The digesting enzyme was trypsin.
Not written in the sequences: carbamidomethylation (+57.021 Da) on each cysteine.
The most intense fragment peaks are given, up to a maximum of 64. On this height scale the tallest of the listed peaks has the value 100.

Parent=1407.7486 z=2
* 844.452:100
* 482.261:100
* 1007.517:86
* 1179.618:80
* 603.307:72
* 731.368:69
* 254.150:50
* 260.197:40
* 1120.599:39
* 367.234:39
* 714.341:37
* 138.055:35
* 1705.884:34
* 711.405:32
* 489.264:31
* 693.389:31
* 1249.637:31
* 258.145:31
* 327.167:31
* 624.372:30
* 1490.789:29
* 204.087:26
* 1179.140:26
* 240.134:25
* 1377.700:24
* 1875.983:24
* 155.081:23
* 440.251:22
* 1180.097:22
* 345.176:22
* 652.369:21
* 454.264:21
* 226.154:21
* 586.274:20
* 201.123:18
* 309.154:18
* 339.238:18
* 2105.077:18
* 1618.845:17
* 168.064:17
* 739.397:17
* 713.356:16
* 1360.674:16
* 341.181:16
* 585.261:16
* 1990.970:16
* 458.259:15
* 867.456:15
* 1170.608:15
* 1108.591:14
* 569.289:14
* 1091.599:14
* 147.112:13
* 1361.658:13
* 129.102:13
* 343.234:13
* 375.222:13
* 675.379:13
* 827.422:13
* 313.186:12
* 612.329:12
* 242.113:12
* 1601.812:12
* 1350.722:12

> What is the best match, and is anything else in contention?
LGSLSPGVLDGLSQLQELYLQNNDLK [95%]

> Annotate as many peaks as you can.
129.102 = y1-H2O; 147.112 = y1; 155.081 = internal PG; 201.123 = internal SL; 240.134 = b3-H2O; 242.113 = internal SPG; 254.150 = internal PGV; 258.145 = b3; 260.197 = y2; 341.181 = internal SPGV; 345.176 = internal GSLS; 367.234 = internal PGVL; 375.222 = y3; 440.251 = b5-H2O; 458.259 = b5; 482.261 = internal PGVLD; 489.264 = y4; 586.274 = y5-NH3; 603.307 = y5; 612.329 = b7; 693.389 = b8-H2O; 711.405 = b8; 713.356 = y6-H2O; 714.341 = y6-NH3; 731.368 = y6; 827.422 = y7-NH3; 844.452 = y7; 1007.517 = y8; 1091.599 = b12-H2O; 1120.599 = y9; 1170.608 = y21-NH3²⁺; 1179.140 = y21²⁺; 1249.637 = y10; 1360.674 = y11-NH3; 1377.700 = y11; 1490.789 = y12; 1601.812 = y13-NH3; 1618.845 = y13; 1705.884 = y14; 1875.983 = y16

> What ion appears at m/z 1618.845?
Assignment for m/z 1618.845: y13, i.e. the last 13 residues (QLQELYLQNNDLK), charge 1+.

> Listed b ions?
b3, b5, b7 and b8.

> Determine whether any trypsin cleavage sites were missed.
No missed cleavages.